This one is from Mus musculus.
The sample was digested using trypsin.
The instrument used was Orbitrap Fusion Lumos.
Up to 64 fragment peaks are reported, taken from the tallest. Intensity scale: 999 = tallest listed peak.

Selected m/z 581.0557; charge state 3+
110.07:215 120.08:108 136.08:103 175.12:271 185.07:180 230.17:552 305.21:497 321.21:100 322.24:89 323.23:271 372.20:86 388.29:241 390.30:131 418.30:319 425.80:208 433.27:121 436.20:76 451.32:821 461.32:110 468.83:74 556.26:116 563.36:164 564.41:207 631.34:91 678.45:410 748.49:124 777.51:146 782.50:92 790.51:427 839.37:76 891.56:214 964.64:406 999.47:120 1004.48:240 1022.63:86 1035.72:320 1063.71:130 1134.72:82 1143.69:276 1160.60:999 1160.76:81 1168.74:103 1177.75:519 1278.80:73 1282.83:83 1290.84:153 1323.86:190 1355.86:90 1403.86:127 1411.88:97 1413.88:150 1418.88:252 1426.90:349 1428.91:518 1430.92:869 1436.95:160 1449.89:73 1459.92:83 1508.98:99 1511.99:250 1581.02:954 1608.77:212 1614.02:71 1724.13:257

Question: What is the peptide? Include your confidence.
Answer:
1. (tmtpro)-LK(tmtpro)NVNIK(tmtpro) - very strong, 99%

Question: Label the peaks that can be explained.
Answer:
* 305.21 = intact tag
* 390.30 = a(1)
* 418.30 = b(1)
* 425.80 = b(2)++
* 451.32 = y(1)
* 564.41 = y(2)
* 678.45 = y(3)
* 777.51 = y(4)
* 891.56 = y(5)
* 964.64 = b(3)
* 1035.72 = a(4)
* 1063.71 = b(4)
* 1177.75 = b(5)
* 1290.84 = b(6)
* 1323.86 = y(6)

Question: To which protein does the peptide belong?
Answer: Titin (Ttn, A2ASS6), residues 1568 to 1574.